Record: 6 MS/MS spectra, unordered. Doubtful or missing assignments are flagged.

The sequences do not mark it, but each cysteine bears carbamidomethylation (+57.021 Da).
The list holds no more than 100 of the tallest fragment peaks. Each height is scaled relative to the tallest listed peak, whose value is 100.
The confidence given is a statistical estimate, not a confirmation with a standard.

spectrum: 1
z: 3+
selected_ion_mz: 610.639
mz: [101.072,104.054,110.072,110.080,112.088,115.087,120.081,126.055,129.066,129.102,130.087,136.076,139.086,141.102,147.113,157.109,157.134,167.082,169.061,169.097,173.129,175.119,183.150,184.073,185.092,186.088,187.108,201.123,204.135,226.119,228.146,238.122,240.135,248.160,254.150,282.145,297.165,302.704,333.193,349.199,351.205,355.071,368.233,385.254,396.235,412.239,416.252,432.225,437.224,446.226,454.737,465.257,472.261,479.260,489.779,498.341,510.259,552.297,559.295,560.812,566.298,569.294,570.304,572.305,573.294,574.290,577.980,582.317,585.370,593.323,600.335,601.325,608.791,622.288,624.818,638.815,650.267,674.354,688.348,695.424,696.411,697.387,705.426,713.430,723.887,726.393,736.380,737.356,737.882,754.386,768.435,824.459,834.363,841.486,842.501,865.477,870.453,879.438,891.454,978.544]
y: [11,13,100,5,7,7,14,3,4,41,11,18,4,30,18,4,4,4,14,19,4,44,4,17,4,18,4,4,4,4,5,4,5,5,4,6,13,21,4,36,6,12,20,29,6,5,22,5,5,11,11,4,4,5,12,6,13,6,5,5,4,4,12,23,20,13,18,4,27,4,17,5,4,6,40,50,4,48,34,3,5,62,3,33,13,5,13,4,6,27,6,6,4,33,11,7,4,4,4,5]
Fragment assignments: 110.072 is imm H, 674.354 is b13-H3PO4²⁺, 175.119 is y1, 713.430 is y6, 841.486 is y7, 385.254 is y3, 754.386 is b8-H3PO4, 585.370 is y5, 368.233 is y3-NH3, 577.980 is parent-H3PO4³⁺, 510.259 is b10-H3PO4²⁺, 574.290 is b11-H3PO4²⁺, 297.165 is b3-H3PO4, 489.779 is y8²⁺, 570.304 is b6-H3PO4, 101.072 is imm Q, 446.226 is b9-H3PO4²⁺, 112.088 is imm R-NH3, 498.341 is y4, 824.459 is y7-NH3, 396.235 is b4-H3PO4, 479.260 is y13³⁺, 228.146 is b2, 412.239 is y7-H2O²⁺, 978.544 is y8, 696.411 is y6-NH3, 891.454 is b9-H3PO4, 834.363 is b8-H2O, 650.267 is b6-H2O, 157.109 is y1-H2O, 695.424 is y6-H2O
Putative IDs:
1) RAS[+79.9663]VSSPSHQQSIPLR [0.65]
2) RASVSS[+79.9663]PSHQQSIPLR [0.20]
3) RASVS[+79.9663]SPSHQQSIPLR [0.15]
These differ only in where the modification sits.
Source protein: Calcium-channel protein CCH1 (smco-1, Q7SCM1)
Protein positions: 11-26
Observed mass: 1828.895 Da

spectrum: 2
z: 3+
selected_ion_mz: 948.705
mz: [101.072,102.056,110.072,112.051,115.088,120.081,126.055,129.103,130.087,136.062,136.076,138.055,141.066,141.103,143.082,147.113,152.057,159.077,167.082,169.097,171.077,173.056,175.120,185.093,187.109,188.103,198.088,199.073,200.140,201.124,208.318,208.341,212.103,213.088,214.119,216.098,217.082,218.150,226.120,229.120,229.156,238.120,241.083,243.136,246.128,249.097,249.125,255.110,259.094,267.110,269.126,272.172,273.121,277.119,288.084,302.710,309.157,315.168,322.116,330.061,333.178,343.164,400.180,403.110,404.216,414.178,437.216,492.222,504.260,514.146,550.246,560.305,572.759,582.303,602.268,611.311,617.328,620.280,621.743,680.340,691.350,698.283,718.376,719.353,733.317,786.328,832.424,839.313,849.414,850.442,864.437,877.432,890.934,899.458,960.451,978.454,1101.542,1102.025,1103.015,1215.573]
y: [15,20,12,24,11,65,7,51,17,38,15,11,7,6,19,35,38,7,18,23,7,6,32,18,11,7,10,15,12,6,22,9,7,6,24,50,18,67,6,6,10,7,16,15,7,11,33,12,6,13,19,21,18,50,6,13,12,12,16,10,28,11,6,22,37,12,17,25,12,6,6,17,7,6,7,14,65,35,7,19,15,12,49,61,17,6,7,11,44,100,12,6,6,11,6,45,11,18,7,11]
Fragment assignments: 218.150 is y2, 617.328 is y7, 120.081 is imm F, 129.103 is y1-H2O, 277.119 is b2, 216.098 is int(TGG), 718.376 is y8, 978.454 is y10, 849.414 is y9, 404.216 is y4, 147.113 is y1, 249.125 is a2, 333.178 is y3, 214.119 is int(GGV), 403.110 is int(GDDD), 102.056 is imm E, 560.305 is y6, 130.087 is y1-NH3, 733.317 is b7-H3PO4, 101.072 is imm Q, 200.140 is y2-H2O, 315.168 is y3-H2O, 343.164 is int(GVAD), 198.088 is int(TGG-H2O), 960.451 is y10-H2O, 288.084 is int(GDD), 201.124 is y2-NH3, 550.246 is b5
Putative IDs:
1) FETTAS[+79.9663]NPAS[+79.9663]AQGDDDVEMTGGVADAK [0.60]
2) FETT[+79.9663]ASNPAS[+79.9663]AQGDDDVEMTGGVADAK [0.15]
3) FET[+79.9663]TASNPAS[+79.9663]AQGDDDVEMTGGVADAK [0.10]
These differ only in where the modification sits.
Source protein: WHIM1 domain-containing protein (NCU00412, Q7RYP9)
Protein positions: 385-411
Observed mass: 2843.093 Da

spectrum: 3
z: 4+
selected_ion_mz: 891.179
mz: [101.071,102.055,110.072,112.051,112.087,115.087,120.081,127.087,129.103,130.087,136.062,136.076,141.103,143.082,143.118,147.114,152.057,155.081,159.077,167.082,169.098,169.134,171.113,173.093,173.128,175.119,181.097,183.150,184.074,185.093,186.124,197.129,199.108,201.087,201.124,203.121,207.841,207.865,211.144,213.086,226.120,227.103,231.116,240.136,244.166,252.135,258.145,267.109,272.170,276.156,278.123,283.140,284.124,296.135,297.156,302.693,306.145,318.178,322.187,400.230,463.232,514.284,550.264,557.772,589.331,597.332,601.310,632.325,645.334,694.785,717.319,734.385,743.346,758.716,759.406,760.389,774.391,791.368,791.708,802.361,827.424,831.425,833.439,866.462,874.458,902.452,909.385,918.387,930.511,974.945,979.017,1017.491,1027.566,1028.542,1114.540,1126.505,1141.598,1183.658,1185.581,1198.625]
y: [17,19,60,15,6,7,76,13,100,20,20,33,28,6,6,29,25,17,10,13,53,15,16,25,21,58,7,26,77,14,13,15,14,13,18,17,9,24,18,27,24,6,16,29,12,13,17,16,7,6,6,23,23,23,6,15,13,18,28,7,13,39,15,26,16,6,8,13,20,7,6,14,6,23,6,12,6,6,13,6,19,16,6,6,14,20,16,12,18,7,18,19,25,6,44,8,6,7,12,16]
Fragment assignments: 129.103 is y1-H2O, 110.072 is imm H, 514.284 is y10²⁺, 147.114 is y1, 1027.566 is y10, 296.135 is b3, 130.087 is y1-NH3, 827.424 is b8, 930.511 is y9, 318.178 is y3, 589.331 is y6, 1198.625 is y13, 909.385 is b18-H2O²⁺, 186.124 is y2-H2O, 918.387 is b18²⁺, 159.077 is b2, 974.945 is b19²⁺, 297.156 is b6²⁺, 1141.598 is y12, 278.123 is b3-H2O
Putative IDs:
1) ASHPSLPHPPMS[+79.9663]PSSSSAISTGGLGGGPPMLSALNGK [0.65]
2) ASHPSLPHPPMSPS[+79.9663]SSSAISTGGLGGGPPMLSALNGK [0.05]
3) ASHPSLPHPPMSPSSS[+79.9663]SAISTGGLGGGPPMLSALNGK [0.05]
4) ASHPSLPHPPMSPSS[+79.9663]SSAISTGGLGGGPPMLSALNGK [0.05]
These differ only in where the modification sits.
Observed mass: 3560.687 Da

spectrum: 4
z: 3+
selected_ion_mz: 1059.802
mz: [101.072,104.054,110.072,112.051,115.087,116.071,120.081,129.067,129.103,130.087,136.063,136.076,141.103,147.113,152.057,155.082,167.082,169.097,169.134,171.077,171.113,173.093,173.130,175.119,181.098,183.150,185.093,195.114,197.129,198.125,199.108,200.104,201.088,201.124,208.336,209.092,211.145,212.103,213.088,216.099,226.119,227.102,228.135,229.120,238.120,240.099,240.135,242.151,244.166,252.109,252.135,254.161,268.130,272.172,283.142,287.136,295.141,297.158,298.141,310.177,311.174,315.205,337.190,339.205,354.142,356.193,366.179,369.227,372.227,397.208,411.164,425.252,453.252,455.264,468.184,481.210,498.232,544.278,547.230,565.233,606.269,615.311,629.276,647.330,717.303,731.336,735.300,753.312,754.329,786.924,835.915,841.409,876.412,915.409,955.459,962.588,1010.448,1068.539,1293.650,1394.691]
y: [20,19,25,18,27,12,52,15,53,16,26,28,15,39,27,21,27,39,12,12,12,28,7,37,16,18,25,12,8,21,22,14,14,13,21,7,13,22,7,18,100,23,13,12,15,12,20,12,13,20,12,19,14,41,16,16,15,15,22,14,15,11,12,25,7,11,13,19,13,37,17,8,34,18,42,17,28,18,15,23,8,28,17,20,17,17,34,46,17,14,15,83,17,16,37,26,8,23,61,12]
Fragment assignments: 841.409 is y7, 1293.650 is y11, 129.103 is y1-H2O, 120.081 is imm F, 147.113 is y1, 955.459 is y8, 397.208 is y3, 615.311 is y5, 136.076 is imm Y, 498.232 is int(PGGTAN), 339.205 is int(PQL), 1068.539 is y9, 212.103 is int(GGP), 298.141 is int(PEA), 199.108 is y3²⁺, 101.072 is imm Q, 647.330 is y11²⁺, 104.054 is imm M, 544.278 is y4, 216.099 is int(GGT), 287.136 is int(TAN), 130.087 is y1-NH3, 200.104 is int(GAA), 310.177 is y2, 171.077 is b2-H2O, 1394.691 is y12, 356.193 is int(QLN)
Putative IDs:
1) STSGGGGPST[+79.9663]PGGTANMSGAATPQLNPEAFSYK [0.25]
2) S[+79.9663]TSGGGGPSTPGGTANMSGAATPQLNPEAFSYK [0.20]
3) STSGGGGPS[+79.9663]TPGGTANMSGAATPQLNPEAFSYK [0.15]
4) STSGGGGPSTPGGTANMS[+79.9663]GAATPQLNPEAFSYK [0.10]
These differ only in where the modification sits.
Observed mass: 3176.384 Da

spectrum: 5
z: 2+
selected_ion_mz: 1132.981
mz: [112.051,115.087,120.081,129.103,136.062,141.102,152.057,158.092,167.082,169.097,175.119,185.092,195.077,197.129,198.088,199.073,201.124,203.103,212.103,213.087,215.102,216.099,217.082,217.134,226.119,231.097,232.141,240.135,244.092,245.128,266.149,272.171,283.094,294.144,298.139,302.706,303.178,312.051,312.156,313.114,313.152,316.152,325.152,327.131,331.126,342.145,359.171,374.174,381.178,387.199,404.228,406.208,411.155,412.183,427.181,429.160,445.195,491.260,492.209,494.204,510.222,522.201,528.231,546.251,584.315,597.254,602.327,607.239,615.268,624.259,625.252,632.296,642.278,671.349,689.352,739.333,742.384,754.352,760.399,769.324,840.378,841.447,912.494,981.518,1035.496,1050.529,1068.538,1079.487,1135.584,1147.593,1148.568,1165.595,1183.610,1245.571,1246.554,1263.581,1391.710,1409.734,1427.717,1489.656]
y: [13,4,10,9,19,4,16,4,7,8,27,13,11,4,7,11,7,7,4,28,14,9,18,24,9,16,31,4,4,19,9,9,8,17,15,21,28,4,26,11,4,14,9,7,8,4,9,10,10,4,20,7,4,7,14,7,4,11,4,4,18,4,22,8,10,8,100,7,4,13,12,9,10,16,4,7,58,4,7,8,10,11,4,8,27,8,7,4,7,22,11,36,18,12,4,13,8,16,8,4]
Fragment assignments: 602.327 is y6, 742.384 is y8-H3PO4, 232.141 is y2, 303.178 is y3, 213.087 is b2-H2O, 175.119 is y1, 312.156 is b3-H2O, 217.134 is int(PF-CO), 528.231 is b5-H2O, 404.228 is y4, 245.128 is int(PF), 217.082 is int(DT), 231.097 is b2, 671.349 is y7-H3PO4, 298.139 is int(TVD-H2O), 215.102 is int(VD), 427.181 is b4-H2O, 316.152 is int(TVD), 1263.581 is y13-H3PO4, 185.092 is int(PS), 841.447 is y9-H3PO4, 313.114 is int(DTN-H2O), 199.073 is int(DT-H2O), 584.315 is y6-H2O, 642.278 is b6-H2O, 120.081 is imm F, 359.171 is int(NPF), 216.099 is int(TN), 632.296 is y13-H3PO4²⁺, 331.126 is int(DTN), 769.324 is y7, 739.333 is b7-H2O, 201.124 is int(TV), 167.082 is int(PS-H2O), 203.103 is a2, 198.088 is int(TN-H2O), 445.195 is b4, 522.201 is int(PSS[+79.9663]AV), 212.103 is int(NP), 158.092 is y1-NH3, 1079.487 is y11-H3PO4, 313.152 is int(TNP), 912.494 is y10-H3PO4, 387.199 is y4-NH3, 754.352 is y15-H3PO4²⁺
Putative IDs:
1) ETVDTNPFPSS[+79.9663]AVAS[+79.9663]PTTAGR [0.90]
2) ETVDTNPFPS[+79.9663]SAVAS[+79.9663]PTTAGR [0.10]
These differ only in where the modification sits.
Modified residues: phosphorylation on S11 and phosphorylation on S15
Source protein: GYF domain-containing protein (NCU09657, Q7S266)
Protein positions: 251-271
Observed mass: 2263.947 Da
Order not shown by the fragments: E1-T2, V3-D4, T5-A14, P16-T17

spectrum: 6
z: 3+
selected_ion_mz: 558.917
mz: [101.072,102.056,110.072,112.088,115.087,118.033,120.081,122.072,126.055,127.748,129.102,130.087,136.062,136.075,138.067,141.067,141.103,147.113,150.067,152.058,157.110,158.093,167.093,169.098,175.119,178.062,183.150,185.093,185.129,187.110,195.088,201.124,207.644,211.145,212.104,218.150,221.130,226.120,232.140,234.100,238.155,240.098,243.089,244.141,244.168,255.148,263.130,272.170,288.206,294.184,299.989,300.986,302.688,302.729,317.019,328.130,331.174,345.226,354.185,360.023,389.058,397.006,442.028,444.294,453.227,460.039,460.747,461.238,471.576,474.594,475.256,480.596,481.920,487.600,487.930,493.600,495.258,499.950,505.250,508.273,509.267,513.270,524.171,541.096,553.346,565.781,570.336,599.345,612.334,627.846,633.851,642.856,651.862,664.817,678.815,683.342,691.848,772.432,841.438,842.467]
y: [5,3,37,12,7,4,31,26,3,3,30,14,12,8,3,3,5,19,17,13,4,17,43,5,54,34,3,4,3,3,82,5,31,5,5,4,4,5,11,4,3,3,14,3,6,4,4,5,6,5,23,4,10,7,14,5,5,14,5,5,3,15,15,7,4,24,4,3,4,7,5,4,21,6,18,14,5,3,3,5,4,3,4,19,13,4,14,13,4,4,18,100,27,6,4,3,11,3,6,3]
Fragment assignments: 195.088 is b2, 175.119 is y1, 167.093 is a2, 110.072 is imm H, 158.093 is y1-NH3, 570.336 is y6-H3PO4, 345.226 is y3, 112.088 is imm R-NH3, 691.848 is y13-H3PO4²⁺, 232.140 is y2, 444.294 is y4, 354.185 is b7-H3PO4²⁺, 331.174 is int(SSR), 157.110 is y1-H2O, 263.130 is b5²⁺, 772.432 is y8-H3PO4
Putative IDs:
1) GHSSRLS[+79.9663]TTGS[+79.9663]VLGR [0.55]
2) GHS[+79.9663]SRLSTTGS[+79.9663]VLGR [0.10]
3) GHSS[+79.9663]RLSTTGS[+79.9663]VLGR [0.10]
4) GHSSRLS[+79.9663]T[+79.9663]TGSVLGR [0.05]
These differ only in where the modification sits.
Source protein: Oxysterol binding protein 1 (NCU00579, V5IQK7)
Protein positions: 59-73
Observed mass: 1673.729 Da

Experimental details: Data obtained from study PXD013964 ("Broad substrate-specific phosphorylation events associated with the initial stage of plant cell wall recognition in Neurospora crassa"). Organism(s): Neurospora crassa. Protease: trypsin. MS instrument: Q Exactive.